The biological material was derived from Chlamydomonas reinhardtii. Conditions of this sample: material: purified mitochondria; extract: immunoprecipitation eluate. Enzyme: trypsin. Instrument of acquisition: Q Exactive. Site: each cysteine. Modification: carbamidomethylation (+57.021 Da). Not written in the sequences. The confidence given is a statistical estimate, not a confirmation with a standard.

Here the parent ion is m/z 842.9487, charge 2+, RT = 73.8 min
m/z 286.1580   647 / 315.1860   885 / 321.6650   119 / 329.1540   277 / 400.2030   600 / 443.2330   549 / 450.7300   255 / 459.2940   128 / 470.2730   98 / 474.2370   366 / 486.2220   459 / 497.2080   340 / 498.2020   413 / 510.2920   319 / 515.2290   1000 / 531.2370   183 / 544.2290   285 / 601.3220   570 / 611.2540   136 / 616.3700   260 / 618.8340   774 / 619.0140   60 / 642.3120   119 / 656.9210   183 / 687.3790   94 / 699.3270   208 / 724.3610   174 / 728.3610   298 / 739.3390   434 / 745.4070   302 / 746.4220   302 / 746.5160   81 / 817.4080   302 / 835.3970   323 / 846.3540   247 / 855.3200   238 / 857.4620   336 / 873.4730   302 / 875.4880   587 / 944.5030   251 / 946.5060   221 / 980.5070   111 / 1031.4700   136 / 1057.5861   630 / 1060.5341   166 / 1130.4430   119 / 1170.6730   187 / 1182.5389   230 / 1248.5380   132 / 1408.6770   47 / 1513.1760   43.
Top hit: WVNDLLAQELDQLK - almost certain, 99%
PTMs: none | Monoisotopic mass: 1683.8832 Da | Error: -0.2 ppm | Share of listed intensity explained: 36% | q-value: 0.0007 | Taxon: Chlamydomonas reinhardtii | Neutral mass: 1683.883 Da | Cleavage: one end was not made by the enzyme | Residues the ladder does not order: W1-V2, L10-K14
Ions assigned: b2 = 286.1580 | b3 = 400.2030 | internal QELD = 486.2220 | b4-H2O = 497.2080 | b4-NH3 = 498.2020 | b4 = 515.2290 | y5 = 616.3700 | b6-NH3 = 724.3610 | y6 = 745.4070 | y7 = 873.4730 | y8 = 944.5030 | y9 = 1057.5861 | y10 = 1170.6730 | b12-NH3 = 1408.6770